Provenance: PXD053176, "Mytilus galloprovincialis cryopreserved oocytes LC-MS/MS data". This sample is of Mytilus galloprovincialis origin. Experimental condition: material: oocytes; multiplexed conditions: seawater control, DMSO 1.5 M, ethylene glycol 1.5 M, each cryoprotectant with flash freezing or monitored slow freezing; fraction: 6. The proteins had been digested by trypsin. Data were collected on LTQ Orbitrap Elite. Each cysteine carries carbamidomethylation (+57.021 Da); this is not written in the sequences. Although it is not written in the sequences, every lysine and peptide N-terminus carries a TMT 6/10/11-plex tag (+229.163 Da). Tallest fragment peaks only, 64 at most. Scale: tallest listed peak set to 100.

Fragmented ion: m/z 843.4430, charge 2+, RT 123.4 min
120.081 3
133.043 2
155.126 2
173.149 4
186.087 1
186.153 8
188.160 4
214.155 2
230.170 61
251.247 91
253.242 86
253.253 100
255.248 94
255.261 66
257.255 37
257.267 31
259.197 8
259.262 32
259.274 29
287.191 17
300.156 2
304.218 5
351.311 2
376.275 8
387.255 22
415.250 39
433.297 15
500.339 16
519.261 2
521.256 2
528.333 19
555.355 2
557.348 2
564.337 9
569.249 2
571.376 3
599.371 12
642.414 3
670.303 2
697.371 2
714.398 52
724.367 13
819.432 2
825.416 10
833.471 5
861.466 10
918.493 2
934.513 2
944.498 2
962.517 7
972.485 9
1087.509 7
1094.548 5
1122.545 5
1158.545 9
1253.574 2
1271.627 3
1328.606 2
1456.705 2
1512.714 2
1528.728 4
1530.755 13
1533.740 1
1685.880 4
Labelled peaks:
376.275 → y_1+ +K
433.297 → y_2+ +G
564.337 → y_3+ +M
724.367 → y_4+ +C
825.416 → y_5+ +T
972.485 → y_6+ +F
1087.509 → y_7+ +D
1158.545 → y_8+ +A
1271.627 → y_9+ +L
287.191 → b_1+ +G
415.250 → b_2+ +Q
528.333 → b_3+ +L
599.371 → b_4+ +A
714.398 → b_5+ +D
861.466 → b_6+ +F
962.517 → b_7+ +T
1122.545 → b_8+ +C
1253.574 → b_9+ +M
697.371 → b_5-NH3+
944.498 → b_7-H2O+
259.197 → a_1+
387.255 → a_2+
500.339 → a_3+
571.376 → a_4+
833.471 → a_6+
934.513 → a_7+
1094.548 → a_8+
1685.880 → parent+
300.156 → internal LAD
120.081 → immonium F
133.043 → immonium C(cam)
230.170 → whole tag
Peptide: GQLADFTCMGK
Reliability: 0.99
Modified residues: only the fixed ones | Theoretical neutral mass: 1684.8682 Da | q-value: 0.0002 | Species: Mytilus galloprovincialis